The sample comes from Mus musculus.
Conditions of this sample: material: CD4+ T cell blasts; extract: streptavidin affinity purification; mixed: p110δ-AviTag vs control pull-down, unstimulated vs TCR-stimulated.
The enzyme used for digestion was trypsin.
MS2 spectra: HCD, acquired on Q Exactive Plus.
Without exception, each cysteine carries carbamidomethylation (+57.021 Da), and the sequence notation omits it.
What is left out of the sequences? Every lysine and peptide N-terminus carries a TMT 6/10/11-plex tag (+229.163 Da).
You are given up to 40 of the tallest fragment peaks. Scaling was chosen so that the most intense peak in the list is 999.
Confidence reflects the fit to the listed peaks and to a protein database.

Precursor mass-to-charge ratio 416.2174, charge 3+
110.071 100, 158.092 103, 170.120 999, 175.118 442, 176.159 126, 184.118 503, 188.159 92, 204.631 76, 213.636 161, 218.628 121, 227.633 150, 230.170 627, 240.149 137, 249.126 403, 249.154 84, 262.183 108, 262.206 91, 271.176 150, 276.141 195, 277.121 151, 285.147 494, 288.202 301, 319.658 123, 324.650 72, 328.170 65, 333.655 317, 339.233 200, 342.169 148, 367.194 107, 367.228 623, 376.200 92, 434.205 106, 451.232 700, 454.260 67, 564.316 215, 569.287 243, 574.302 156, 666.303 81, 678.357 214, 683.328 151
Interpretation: HSDNIM(diox)IR [90%]
Modifications: dioxidation on M6 | Mass error: -2.8 ppm | Intensity explained: 73% | Bond coverage: 7 of 7 | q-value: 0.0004 | Measured neutral mass: 1245.630 Da | Order taken from the database: none
Peak labels: H immonium 110.07, y_1-NH3 158.09, y_1 175.12, b_1++ 184.12, b_2-H2O++ 218.63, b_2++ 227.63, cleaved tag 230.17, int IM(diox)-CO 249.13, y_2-NH3 271.18, b_3-H2O++ 276.14, int IM(diox) 277.12, b_3++ 285.15, y_2 288.20, b_4-NH3++ 333.66, a_1 339.23, b_4++ 342.17, b_1 367.23, y_3-NH3 434.21, y_3 451.23, b_2 454.26, y_4 564.32, b_3 569.29, b_4-NH3 666.30, y_5 678.36, b_4 683.33